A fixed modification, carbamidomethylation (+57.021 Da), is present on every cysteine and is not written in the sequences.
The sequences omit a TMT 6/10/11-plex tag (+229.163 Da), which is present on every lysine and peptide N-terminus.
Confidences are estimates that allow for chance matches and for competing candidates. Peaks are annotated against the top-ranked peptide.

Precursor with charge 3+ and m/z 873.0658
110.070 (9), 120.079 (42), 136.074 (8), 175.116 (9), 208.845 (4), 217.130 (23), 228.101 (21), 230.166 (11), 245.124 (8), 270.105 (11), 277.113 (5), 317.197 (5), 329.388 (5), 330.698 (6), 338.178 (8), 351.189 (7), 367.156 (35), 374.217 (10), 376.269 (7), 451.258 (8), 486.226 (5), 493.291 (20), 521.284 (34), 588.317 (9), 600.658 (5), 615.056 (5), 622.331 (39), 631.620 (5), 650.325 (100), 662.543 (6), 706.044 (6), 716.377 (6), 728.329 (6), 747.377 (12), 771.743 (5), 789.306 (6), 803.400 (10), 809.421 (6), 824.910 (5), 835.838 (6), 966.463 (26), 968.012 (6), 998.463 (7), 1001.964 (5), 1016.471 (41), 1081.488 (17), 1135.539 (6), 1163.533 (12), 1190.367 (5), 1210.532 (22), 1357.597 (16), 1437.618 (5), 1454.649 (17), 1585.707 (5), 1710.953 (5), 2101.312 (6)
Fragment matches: 175.116 (y1 +R); 338.178 (y2 +Y); 451.258 (y3 +I); 588.317 (y4 +H); 716.377 (y5 +Q); 803.400 (y6 +S); 966.463 (y7 +Y); 1081.488 (y8 +D); 1210.532 (y9 +E); 1357.597 (y10 +F); 1454.649 (y11 +P); 317.197 (b1 +S); 374.217 (b2 +G); 521.284 (b3 +F); 650.325 (b4 +E); 747.377 (b5 +P); 1016.471 (b8 +PGD); 1163.533 (b9 +F); 1437.618 (y11-NH3); 998.463 (b8-H2O); 493.291 (a3); 622.331 (a4); 1135.539 (a9); 217.130 (int. FP-CO); 245.124 (int. FP); 270.105 (int. PGD); 277.113 (int. FE); 367.156 (int. PPGD); 110.070 (immonium H); 120.079 (immonium F); 136.074 (immonium Y); 230.166 (intact tag)
Likeliest peptide: SGFEPPGDFPFEDYSQHIYR
Assignment confidence: confident
Formula: C119[13C]4H166N27[15N]O36; Monoisotopic mass: 2616.2124 Da; Precursor error: -14.1 ppm; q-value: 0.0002; From protein: Formin-binding protein 1-like (Fnbp1l, Q8K012); Taxon: Mus musculus; Precursor neutral mass: 2616.176 Da; Residues whose order the peaks leave open: P6-D8

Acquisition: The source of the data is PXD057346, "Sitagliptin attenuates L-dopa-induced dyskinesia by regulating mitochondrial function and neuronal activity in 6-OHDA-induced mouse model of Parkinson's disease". Species: Mus musculus. Sample conditions: run type: fraction series; material: striatum; mixed conditions: vehicle + L-dopa and sitagliptin + L-dopa; fraction: fraction 09. Protein cleavage by trypsin. Tandem mass spectra were obtained on Orbitrap Exploris 240 by means of HCD fragmentation.